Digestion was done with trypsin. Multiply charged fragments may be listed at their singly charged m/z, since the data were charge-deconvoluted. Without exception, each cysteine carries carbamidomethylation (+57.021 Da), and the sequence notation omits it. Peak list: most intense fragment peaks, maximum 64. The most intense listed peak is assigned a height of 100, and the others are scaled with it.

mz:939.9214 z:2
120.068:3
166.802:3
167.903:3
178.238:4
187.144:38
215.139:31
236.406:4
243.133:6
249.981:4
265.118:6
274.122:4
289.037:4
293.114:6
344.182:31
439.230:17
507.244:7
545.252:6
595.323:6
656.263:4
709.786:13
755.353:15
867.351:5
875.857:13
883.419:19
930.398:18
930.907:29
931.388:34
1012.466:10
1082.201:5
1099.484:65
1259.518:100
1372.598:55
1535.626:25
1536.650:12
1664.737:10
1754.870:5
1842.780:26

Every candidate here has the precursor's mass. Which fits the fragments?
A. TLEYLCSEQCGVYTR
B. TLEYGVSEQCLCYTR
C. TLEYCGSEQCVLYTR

Answer: A (TLEYLCSEQCGVYTR). Count the b and y ions that match: 11 for A, 6 for B and 6 for C.

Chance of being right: 99%
Peak labels: 439.230 [y3]; 595.323 [y5]; 755.353 [y6]; 883.419 [y7]; 1012.466 [y8]; 1099.484 [y9]; 1259.518 [y10]; 1372.598 [y11]; 215.139 [b2]; 344.182 [b3]; 507.244 [b4]; 187.144 [a2]; 930.907 [p-H2O++]; 243.133 [LE internal]; 265.118 [YT internal]; 274.122 [LC internal]; 293.114 [EY internal]